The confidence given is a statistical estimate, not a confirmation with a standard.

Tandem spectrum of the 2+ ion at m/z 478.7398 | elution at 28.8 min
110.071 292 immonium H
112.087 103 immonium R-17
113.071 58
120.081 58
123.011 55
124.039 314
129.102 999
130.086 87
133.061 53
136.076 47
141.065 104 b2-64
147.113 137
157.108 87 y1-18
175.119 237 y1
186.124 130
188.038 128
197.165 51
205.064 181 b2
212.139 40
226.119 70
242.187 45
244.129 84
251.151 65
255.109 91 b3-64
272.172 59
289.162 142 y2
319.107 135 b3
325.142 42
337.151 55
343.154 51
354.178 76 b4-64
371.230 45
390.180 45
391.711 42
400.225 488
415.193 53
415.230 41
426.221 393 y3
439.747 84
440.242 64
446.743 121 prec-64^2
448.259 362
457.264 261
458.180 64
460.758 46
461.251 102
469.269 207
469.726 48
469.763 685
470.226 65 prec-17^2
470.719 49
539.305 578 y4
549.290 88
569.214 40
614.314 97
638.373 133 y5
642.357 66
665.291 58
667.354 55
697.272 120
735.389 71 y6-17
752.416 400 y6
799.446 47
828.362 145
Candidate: GM(ox)NVIHNR (99%)
PTMs: oxidation on M2; Molecular formula: C38H65N15O12S; Precursor mass error: -0.8 ppm; Explained intensity: 35%; Residues whose order the peaks leave open: G1-M2

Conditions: Proteins were cut into peptides with trypsin. Run on Orbitrap Exploris 480, fragmented with HCD.